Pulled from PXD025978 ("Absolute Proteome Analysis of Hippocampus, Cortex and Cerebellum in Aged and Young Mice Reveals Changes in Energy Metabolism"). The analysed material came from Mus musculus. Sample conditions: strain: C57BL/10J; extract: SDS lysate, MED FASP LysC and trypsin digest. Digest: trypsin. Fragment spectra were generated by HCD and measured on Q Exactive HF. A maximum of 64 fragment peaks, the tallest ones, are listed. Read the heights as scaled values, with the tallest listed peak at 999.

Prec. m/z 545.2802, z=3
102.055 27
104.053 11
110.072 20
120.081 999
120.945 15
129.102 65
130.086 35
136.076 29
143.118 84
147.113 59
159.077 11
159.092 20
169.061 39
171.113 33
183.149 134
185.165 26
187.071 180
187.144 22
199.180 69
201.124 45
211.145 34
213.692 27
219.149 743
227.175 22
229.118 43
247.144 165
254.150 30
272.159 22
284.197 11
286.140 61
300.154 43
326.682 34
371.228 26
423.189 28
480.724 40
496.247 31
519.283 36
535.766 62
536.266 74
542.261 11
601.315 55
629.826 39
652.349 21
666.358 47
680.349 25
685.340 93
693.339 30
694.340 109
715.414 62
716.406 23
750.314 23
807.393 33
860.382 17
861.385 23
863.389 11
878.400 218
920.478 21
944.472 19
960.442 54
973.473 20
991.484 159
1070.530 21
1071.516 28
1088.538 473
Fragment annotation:
102.06  Imm-E
120.08  Imm-F
129.10  y1-H2O+
130.09  y1-NH3+
143.12  internal GL-CO
147.11  y1+
159.08  internal EG-CO
169.06  internal EG-H2O
171.11  internal GL
183.15  internal LP-CO
187.07  internal EG
201.12  internal VE-CO
211.15  internal LP
219.15  a2+
229.12  internal VE
247.14  b2+
286.14  internal VEG
300.15  internal EGL
423.19  internal PIN(-17.03)D
496.25  y8++
519.28  y4+
535.77  y9-H2O++
536.27  y9-H2O++ iso1
601.32  y10++
629.83  y11++
666.36  y5+
685.34  y12-H2O++
694.34  y12++
860.38  y7-H2O+
878.40  y7+
973.47  y8-H2O+
991.48  y8+
1070.53  y9-H2O+
1071.52  y9-NH3+
1088.54  y9+
Possible identities: {"FVEGLPIN(-17.03)DFSREK": "75%"}
Measured neutral mass: 1632.819 Da